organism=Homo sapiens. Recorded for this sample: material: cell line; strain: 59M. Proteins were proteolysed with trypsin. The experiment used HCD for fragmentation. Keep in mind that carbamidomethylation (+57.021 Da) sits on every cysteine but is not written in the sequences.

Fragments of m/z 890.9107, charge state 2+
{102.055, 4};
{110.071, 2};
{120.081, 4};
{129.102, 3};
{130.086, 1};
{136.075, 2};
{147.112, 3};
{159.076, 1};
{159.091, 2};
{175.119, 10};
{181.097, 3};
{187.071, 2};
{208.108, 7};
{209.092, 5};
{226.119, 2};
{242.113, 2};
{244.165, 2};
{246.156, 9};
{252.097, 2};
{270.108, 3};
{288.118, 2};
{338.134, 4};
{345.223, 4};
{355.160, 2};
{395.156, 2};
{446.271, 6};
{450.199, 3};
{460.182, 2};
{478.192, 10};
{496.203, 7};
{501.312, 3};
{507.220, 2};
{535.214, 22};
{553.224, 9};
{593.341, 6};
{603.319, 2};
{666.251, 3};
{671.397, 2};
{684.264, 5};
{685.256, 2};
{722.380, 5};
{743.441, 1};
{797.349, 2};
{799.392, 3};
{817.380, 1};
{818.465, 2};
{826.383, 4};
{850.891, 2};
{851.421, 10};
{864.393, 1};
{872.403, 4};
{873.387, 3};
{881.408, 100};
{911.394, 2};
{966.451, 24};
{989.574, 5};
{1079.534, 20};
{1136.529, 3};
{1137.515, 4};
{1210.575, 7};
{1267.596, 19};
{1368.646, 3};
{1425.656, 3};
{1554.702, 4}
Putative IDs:
#1 QPEGTGMIDEEFTVAR as its M+1 isotope (prob. 0.90)
Molecular formula: C75H118N20O28S; Intensity explained: 74%; From protein: Kinesin-1 heavy chain (KIF5B, P33176); Protein positions: 576-591; Precursor neutral mass: 1779.807 Da (M+1 peak)
Annotation: imm(E) (102.055); imm(F) (120.081); internal-GT (159.076); y1+ (175.119); internal-EG (187.071); b2-H2O+ (208.108); b2-NH3+ (209.092); b2+ (226.119); y2+ (246.156); internal-EGT-H2O (270.108); internal-EGT (288.118); b3-NH3+ (338.134); y3+ (345.223); b3+ (355.160); b4-NH3+ (395.156); y4+ (446.271); b5-NH3+ (496.203); b6-NH3+ (553.224); y5+ (593.341); b7-NH3+ (684.264); y6+ (722.380); b8-NH3+ (797.349); y15-H2O++ (817.380); y15++ (826.383); y7+ (851.421); p-H2O++ (881.408); b9-H2O+ (911.394); y8+ (966.451); y9+ (1079.534); y10+ (1210.575); y11+ (1267.596); y12+ (1368.646); y13+ (1425.656); y14+ (1554.702)